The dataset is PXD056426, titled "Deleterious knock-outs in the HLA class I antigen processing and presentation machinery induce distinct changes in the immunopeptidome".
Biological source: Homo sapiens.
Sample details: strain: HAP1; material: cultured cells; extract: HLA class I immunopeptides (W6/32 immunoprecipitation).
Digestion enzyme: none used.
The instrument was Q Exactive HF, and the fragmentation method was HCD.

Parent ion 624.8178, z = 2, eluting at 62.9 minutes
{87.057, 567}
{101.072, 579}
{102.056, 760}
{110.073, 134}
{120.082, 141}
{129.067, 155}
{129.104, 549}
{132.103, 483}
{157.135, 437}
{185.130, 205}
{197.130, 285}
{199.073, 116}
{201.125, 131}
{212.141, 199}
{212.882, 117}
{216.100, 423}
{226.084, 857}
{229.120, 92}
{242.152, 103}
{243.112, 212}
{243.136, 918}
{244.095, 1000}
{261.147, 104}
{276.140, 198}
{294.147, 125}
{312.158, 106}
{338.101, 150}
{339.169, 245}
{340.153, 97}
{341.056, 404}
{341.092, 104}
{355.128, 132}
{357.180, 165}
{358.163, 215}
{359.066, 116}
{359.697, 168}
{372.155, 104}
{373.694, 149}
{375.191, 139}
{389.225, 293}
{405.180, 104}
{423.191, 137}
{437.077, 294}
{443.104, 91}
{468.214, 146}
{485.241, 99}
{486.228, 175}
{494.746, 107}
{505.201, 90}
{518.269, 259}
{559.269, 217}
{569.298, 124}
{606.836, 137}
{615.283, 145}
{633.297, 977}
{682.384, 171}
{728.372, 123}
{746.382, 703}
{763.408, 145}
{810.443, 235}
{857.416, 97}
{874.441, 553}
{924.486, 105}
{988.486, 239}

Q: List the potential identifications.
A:
1) KM[Oxidation]IEDLQNEL, 0.99

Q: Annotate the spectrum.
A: imm N (87.057), imm Q (101.072), imm E (102.056), y1 (132.103), b2-64 (212.141), y2-18 (243.136), y2 (261.147), b2 (276.140), y3-18 (357.180), y3-17 (358.163), internal QNE (372.155), b6^2+ (373.694), y3 (375.191), b3 (389.225), y4-18 (485.241), y4-17 (486.228), b8^2+ (494.746), internal M[Oxidation]IED (505.201), b4 (518.269), b9^2+ (559.269), b5-64 (569.298), b5-18 (615.283), b5 (633.297), b6-64 (682.384), b6-18 (728.372), b6 (746.382), b7-64 (810.443), b7-17 (857.416), b7 (874.441), b8-64 (924.486), b8 (988.486)